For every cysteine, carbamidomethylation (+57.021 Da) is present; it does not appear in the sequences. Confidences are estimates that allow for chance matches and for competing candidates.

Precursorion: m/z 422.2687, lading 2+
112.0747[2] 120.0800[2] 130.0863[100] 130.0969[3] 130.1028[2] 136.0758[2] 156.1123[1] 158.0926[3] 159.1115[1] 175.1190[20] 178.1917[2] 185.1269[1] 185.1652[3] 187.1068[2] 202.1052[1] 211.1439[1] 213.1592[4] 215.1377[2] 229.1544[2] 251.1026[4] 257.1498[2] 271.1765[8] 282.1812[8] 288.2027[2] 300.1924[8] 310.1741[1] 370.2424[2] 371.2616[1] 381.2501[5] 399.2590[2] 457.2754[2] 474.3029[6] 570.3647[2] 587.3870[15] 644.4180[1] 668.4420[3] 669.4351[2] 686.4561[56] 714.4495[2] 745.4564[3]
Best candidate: unidentified

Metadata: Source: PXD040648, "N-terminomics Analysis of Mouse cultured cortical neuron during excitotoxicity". The sample comes from Mus musculus. RIPA lysates, acetone precipitation, reduction/alkylation, light/heavy formaldehyde dimethylation, 1:1 mixing, trypsin digestion, polyglycerol-aldehyde negative selection of N-terminal peptides (TAILS), SDB-RPS desalting, fractionation, LC-MS/MS on LTQ-Orbitrap. Sample details: strain: C57BL/6; material: primary cortical neurons (embryonic, 7 days in vitro); medium: neurobasal medium with B27; extract: N-terminal peptide enrichment (TAILS); fraction: fraction 2. Protein cleavage by trypsin. Acquisition details: instrument LTQ Orbitrap, fragmentation HCD.